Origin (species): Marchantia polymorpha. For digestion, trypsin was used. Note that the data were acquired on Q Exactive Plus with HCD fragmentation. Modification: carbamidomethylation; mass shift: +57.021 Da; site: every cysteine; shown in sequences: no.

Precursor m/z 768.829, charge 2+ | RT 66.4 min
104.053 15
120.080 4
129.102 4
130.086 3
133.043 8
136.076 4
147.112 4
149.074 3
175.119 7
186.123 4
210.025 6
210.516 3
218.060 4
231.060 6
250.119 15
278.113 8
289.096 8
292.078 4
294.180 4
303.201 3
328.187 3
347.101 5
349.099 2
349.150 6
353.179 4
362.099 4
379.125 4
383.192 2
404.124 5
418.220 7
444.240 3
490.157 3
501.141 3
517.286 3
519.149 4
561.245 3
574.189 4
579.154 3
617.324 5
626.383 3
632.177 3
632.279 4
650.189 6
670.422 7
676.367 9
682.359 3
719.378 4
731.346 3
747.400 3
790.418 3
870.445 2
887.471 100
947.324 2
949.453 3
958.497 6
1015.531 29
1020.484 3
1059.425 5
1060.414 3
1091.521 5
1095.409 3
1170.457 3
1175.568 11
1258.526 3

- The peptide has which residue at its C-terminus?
  Residue: arginine (R).

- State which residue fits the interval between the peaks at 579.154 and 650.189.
  Observed difference: 71.035. Matching residue: alanine (A). Residue mass: 71.037.

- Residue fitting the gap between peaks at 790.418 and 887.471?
  Gap: 97.053 | Match: proline (P) | Residue mass: 97.053

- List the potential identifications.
  DDMCGAPATTVGWR 0.99

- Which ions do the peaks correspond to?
  imm. M = 104.053 | imm. C(cam) = 133.043 | y(1)+ = 175.119 | internal CG = 218.060 | b(2)+ = 231.060 | internal CGA = 289.096 | internal MC = 292.078 | internal MCG = 349.099 | b(3)+ = 362.099 | y(3)+ = 418.220 | y(8)++ = 444.240 | y(4)+ = 517.286 | b(5)+ = 579.154 | b(6)-H2O+ = 632.177 | b(6)+ = 650.189 | y(6)+ = 719.378 | y(7)+ = 790.418 | y(8)-NH3+ = 870.445 | y(8)+ = 887.471 | y(10)+ = 1015.531 | y(11)+ = 1175.568

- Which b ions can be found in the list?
  b2, b3, b5 and b6.

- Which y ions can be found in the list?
  y1, y3, y4, y6, y7, y8, y10 and y11.